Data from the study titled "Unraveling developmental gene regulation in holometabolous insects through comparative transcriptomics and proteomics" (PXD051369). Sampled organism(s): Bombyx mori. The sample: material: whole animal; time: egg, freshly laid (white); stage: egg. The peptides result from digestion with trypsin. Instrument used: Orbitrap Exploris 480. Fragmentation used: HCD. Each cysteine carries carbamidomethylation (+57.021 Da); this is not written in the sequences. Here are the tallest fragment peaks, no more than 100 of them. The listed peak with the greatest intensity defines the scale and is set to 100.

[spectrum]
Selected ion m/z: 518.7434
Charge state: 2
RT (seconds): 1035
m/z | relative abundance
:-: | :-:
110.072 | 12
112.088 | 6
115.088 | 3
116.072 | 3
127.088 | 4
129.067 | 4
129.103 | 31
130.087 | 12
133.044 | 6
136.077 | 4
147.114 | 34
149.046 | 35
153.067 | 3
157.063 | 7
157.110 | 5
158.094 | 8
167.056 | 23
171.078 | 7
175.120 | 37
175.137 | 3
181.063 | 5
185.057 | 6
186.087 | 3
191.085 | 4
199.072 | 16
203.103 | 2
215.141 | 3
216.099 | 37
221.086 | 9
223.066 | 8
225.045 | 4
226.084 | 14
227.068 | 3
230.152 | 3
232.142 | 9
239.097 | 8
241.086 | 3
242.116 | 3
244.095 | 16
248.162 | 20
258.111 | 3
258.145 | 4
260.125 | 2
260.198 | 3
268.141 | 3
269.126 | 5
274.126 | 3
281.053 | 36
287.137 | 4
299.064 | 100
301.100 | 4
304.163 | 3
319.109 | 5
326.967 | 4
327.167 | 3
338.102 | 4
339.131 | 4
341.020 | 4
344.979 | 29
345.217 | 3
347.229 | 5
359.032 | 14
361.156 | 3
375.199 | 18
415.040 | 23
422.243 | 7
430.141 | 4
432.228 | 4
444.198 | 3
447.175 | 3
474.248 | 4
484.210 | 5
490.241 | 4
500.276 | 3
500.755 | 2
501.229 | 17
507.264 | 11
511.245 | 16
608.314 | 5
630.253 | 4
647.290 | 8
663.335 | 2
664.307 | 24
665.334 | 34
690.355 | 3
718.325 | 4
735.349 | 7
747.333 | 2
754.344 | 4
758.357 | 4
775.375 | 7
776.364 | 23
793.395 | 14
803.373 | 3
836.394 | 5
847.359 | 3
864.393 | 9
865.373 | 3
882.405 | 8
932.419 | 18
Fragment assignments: y1 at 147.114, y2 at 248.162, y3 at 347.229, y4 at 507.264, y5 at 608.314, y6 at 665.334, y7 at 793.395, b2 at 244.095, y1-H2O at 129.103, y1-NH3 at 130.087, y2-H2O at 230.152, y4-NH3 at 490.241, y7-H2O at 775.375, y7-NH3 at 776.364, b2-H2O at 226.084, b2-NH3 at 227.068, a2 at 216.099, internal QGT-H2O at 269.126, internal QGT at 287.137, internal GTC-H2O at 301.100, internal GTC at 319.109, internal TCV at 361.156, Imm-C(cam) at 133.044
Plausible peptides: {"NEQGTCVTK": 0.99}
Mods: only the fixed ones | Calculated monoisotopic mass: 1035.4655 Da | Intensity explained: 30% | Backbone bonds with an ion: 7 of 8 | Source protein: Zonadhesin-like (A0A8R2R4Q9) | Species: Bombyx mori | Observed mass: 1035.472 Da | Order not shown by the fragments: N1-E2